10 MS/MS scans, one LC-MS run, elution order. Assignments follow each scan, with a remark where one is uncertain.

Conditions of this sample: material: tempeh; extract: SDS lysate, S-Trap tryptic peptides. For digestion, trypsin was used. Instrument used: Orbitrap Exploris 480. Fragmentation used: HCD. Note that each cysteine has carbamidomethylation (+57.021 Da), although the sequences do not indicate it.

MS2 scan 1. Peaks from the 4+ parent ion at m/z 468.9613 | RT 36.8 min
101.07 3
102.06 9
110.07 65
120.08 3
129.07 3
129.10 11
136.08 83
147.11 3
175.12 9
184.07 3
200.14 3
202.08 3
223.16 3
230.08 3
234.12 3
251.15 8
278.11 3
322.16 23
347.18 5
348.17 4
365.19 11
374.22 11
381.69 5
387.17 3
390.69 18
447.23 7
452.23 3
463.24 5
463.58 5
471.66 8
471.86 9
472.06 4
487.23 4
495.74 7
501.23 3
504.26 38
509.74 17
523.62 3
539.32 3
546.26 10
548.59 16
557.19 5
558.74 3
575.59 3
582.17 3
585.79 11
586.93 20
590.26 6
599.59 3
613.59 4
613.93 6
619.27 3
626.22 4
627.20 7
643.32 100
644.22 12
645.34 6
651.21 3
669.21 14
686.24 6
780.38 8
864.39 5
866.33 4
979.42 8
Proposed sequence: NDDRDSYNLHPGDAQR 0.99
Fragment assignments:
Imm-Q	101.07
Imm-H	110.07
Imm-Y	136.08
y1	175.12
a2	202.08
int. LH-CO	223.16
b2	230.08
int. LH	251.15
int. YN	278.11
y6 2+	322.16
int. NLH	365.19
y3	374.22
y7-H2O 2+	381.69
y7 2+	390.69
y8 2+	447.23
y9-NH3 2+	495.74
y9 2+	504.26
y5	546.26
y14 3+	548.59
y10 2+	585.79
y15 3+	586.93
y6	643.32
b6-NH3	686.24
y7	780.38
b7	866.33

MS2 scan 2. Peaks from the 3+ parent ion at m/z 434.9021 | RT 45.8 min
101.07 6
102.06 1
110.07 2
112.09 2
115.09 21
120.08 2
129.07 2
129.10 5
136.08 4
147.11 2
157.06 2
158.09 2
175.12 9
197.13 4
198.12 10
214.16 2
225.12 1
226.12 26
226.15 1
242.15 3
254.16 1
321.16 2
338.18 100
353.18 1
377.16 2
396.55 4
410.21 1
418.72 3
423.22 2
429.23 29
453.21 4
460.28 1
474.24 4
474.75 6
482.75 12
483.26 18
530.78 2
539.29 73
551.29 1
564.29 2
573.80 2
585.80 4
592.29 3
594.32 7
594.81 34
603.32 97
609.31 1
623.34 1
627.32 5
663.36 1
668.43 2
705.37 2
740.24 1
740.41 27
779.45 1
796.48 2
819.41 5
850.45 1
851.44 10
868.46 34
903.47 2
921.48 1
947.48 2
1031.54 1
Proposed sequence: PQLQNLRDYR 0.99
Fragment assignments:
Imm-Q	101.07
Imm-R-NH3	112.09
Imm-Y	136.08
y1-NH3	158.09
y1	175.12
a2	198.12
int. QL-CO	214.16
b2	226.12
int. QL	242.15
y2-NH3	321.16
y2	338.18
y5-NH3 2+	353.18
y6-NH3 2+	410.21
y6 2+	418.72
precursor-NH3 3+	429.23
y3	453.21
y7-NH3 2+	474.24
b8-NH3 2+	474.75
y7 2+	482.75
b8 2+	483.26
y8-NH3 2+	530.78
y8 2+	539.29
y4-NH3	592.29
y9-H2O 2+	594.32
y9-NH3 2+	594.81
y9 2+	603.32
y4	609.31
y5-NH3	705.37
y6-NH3	819.41
y7-NH3	947.48

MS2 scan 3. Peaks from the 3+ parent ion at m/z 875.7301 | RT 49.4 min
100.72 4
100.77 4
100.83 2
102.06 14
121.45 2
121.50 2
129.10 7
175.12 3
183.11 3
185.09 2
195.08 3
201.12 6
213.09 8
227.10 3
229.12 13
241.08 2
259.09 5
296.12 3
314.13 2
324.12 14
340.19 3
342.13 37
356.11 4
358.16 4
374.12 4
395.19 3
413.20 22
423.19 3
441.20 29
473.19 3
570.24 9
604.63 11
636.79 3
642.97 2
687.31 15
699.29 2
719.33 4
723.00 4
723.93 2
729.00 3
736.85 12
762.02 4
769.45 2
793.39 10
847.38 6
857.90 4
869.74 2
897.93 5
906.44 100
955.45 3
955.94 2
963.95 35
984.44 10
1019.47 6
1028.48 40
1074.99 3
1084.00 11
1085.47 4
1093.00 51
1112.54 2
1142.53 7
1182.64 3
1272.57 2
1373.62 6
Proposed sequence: ET(-18.01)EVEEDPELVTCKHQCQQQR 0.65; else E(-18.01)TEVEEDPELVTCKHQCQQQR 0.25
Same sequence; the site is what is uncertain.
Fragment assignments, taking the likeliest candidate:
a1	102.06
y1	175.12
int. VT-H2O	183.11
a2	185.09
b2-H2O	195.08
int. VT	201.12
b2	213.09
int. PE	227.10
int. EV	229.12
int. EE-H2O	241.08
int. EE	259.09
a3	314.13
b3-H2O	324.12
b3	342.13
int. EED-H2O	356.11
int. EVE	358.16
int. EED	374.12
a4	413.20
b4-H2O	423.19
b4	441.20
int. VEED	473.19
b5	570.24
y9 2+	636.79
y10 2+	687.31
b6	699.29
y5	719.33
y11 2+	736.85
y18 3+	762.02
y12 2+	793.39
y6	847.38
y13 2+	857.90
y14-NH3 2+	897.93
y14 2+	906.44
y15 2+	963.95
y7	984.44
y16-H2O 2+	1019.47
y16 2+	1028.48
y17-H2O 2+	1084.00
y17 2+	1093.00
y8	1112.54
y18 2+	1142.53
y9	1272.57
y10	1373.62

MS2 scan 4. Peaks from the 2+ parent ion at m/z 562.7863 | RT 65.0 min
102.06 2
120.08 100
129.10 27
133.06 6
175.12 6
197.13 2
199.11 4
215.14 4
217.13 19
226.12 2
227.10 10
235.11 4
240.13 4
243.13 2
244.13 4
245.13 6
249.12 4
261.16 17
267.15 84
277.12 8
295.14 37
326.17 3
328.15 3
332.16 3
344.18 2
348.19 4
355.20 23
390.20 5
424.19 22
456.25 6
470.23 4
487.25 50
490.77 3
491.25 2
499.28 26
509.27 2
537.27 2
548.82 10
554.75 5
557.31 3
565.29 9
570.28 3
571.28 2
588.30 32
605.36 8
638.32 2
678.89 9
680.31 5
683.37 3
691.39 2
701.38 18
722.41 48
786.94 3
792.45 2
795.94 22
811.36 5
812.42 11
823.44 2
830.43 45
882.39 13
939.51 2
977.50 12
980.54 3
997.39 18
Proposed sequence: FFEITPEKN 0.99
Fragment assignments:
Imm-E	102.06
Imm-F	120.08
y1	133.06
int. IT-H2O	197.13
int. TP	199.11
int. IT	215.14
int. PE	227.10
int. EI	243.13
y4 2+	244.13
int. FE-CO	249.12
y2	261.16
a2	267.15
int. FE	277.12
b2	295.14
int. EIT-H2O	326.17
int. TPE	328.15
int. EIT	344.18
int. PEK	355.20
y3	390.20
b3	424.19
int. TPEK	456.25
y4-NH3	470.23
y4	487.25
int. FEIT	491.25
a4	509.27
b4	537.27
y5-NH3	571.28
y5	588.30
b5	638.32
y6-H2O	683.37
y6	701.38
y7-H2O	812.42
y7	830.43
y8	977.50

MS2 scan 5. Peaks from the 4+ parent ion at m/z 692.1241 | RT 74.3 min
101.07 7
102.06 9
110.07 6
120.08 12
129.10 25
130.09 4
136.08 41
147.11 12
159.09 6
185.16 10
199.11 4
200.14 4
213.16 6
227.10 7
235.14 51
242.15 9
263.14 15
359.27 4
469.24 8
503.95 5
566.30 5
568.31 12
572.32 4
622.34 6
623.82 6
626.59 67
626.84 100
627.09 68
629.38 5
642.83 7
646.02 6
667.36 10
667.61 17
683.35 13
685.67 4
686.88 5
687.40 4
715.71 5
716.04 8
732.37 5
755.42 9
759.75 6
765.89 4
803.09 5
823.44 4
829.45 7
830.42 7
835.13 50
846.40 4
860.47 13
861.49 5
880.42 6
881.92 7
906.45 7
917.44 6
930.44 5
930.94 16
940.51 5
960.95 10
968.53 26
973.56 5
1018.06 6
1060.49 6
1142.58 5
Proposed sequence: VYPENKVPSLEHN(+0.98)GKVLGESLDLVK 0.85
Fragment assignments:
Imm-E	102.06
Imm-H	110.07
y1-H2O	129.10
y1-NH3	130.09
Imm-Y	136.08
y1	147.11
a2	235.14
b2	263.14
y3	359.27
int. PENK	469.24
y14 3+	503.95
int. PENKV	568.31
y23 4+	626.59
y23 4+ isotope	626.84
y23 4+ 2nd isotope	627.09
y12 2+	629.38
y18 3+	646.02
y13 2+	686.88
y14 2+	755.42
y21 3+	759.75
y23 3+	835.13
y8	860.47
y18 2+	968.53
y9	973.56
y19 2+	1018.06

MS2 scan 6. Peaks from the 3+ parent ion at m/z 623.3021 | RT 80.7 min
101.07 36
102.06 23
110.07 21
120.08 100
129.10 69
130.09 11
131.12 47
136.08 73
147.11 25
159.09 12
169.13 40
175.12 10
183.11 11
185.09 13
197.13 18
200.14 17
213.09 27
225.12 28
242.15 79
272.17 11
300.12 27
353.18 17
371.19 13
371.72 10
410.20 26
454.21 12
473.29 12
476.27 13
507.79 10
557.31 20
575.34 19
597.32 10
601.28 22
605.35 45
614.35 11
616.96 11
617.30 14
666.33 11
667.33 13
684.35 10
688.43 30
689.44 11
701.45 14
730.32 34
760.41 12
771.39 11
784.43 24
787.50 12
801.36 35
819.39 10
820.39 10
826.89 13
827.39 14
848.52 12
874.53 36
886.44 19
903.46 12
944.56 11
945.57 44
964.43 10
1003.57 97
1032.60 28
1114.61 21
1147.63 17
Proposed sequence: QVVKDFADYAEFCFK via the M+1 peak 0.95
Fragment assignments:
a1	101.07
Imm-E	102.06
Imm-F	120.08
y1-H2O	129.10
y1-NH3	130.09
Imm-Y	136.08
y1	147.11
a2	200.14
y3	454.21
y4	601.28
precursor-H2O 3+	616.96
y5	730.32
y6	801.36
b8-NH3	886.44
b8	903.46
y7	964.43

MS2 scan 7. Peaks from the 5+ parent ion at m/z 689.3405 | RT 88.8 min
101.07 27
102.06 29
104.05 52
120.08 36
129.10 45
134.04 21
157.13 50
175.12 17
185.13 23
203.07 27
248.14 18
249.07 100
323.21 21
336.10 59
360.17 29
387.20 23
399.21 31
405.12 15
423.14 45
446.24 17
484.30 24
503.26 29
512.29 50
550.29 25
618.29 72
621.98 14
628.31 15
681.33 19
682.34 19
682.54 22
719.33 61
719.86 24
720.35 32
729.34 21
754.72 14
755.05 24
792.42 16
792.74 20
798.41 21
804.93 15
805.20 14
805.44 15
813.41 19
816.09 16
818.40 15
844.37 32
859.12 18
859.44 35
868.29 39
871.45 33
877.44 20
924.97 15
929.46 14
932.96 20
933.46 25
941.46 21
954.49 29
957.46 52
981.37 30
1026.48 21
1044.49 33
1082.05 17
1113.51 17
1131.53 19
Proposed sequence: QFGVTDFVNPKDHNKPVQEVIAEMTN(+0.98)GGVDR 0.60
Fragment assignments:
a1	101.07
Imm-E	102.06
Imm-M	104.05
Imm-F	120.08
y1	175.12
a2	248.14
y7 2+	360.17
y4	446.24
y5	503.26
y6	618.29
y7	719.33
b21 3+	798.41

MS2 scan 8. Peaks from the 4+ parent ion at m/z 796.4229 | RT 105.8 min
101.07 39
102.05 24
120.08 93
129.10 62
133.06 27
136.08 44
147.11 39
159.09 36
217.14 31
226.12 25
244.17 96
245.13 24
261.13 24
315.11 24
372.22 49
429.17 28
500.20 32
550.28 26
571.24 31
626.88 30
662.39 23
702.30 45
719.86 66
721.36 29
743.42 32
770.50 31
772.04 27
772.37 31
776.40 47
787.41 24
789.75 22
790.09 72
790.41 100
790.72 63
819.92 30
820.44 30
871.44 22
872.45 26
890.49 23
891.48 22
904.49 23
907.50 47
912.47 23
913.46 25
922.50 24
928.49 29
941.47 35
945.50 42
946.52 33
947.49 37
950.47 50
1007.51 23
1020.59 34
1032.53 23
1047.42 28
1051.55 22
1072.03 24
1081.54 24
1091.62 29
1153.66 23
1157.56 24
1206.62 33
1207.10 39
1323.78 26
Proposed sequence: RFRLPEDANPNQISCTLENGVLNVTVPK via the M+1 peak 0.60; else RFRLPEDANPNQISCTLEN(+0.98)GVLNVTVPK 0.25
The extra dalton could be deamidation or an isotope peak.
Fragment assignments, taking the likeliest candidate:
Imm-Q	101.07
Imm-E	102.05
Imm-F	120.08
y1-H2O	129.10
y1	147.11
y2	244.17
b9 2+	550.28
b12 2+	719.86
b13 2+	776.40
b14 2+	819.92
y16 2+	872.45
b24 3+	913.46
b16-H2O 2+	941.47
b16 2+	950.47
b9-H2O	1081.54

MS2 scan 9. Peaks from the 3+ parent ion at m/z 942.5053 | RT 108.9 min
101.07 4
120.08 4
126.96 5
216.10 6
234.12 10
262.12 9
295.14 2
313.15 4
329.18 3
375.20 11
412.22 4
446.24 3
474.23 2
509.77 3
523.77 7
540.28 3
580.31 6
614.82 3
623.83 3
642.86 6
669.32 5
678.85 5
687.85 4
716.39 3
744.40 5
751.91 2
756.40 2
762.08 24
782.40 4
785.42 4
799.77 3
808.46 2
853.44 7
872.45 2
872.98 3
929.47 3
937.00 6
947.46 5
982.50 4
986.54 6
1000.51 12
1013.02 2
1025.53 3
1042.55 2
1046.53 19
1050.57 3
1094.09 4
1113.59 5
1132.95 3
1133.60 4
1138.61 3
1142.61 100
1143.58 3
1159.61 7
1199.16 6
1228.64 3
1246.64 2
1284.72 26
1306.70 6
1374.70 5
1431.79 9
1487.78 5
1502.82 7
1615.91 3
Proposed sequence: no confident match

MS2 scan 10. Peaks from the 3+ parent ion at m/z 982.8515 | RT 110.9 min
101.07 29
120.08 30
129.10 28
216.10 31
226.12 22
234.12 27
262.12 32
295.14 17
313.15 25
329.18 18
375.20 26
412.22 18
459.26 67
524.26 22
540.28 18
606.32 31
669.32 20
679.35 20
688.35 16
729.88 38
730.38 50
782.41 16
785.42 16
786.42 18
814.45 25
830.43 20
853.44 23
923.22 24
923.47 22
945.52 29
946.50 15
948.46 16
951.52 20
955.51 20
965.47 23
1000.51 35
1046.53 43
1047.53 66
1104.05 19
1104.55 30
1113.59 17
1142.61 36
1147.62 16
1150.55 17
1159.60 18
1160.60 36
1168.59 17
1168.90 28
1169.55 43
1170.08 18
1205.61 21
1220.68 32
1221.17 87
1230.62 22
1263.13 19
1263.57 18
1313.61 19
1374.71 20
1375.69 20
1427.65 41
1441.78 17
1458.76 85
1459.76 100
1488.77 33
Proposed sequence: NFLAGSKDN(+0.98)VISQIPSQVQELAFPGSAK 0.80
Fragment assignments:
Imm-Q	101.07
Imm-F	120.08
y1-H2O	129.10
int. AGS	216.10
a2	234.12
b2	262.12
int. PSQ-H2O	295.14
int. PSQ	313.15
int. ISQ	329.18
b3	375.20
int. PSQV	412.22
y5	459.26
b10 2+	524.26
int. PSQVQ	540.28
y6	606.32
int. PSQVQE	669.32
b13-H2O 2+	679.35
b13 2+	688.35
y14 2+	729.88
y14 2+ isotope	730.38
b11	1160.60
b13	1375.69
y14	1458.76
y14 isotope	1459.76
b14	1488.77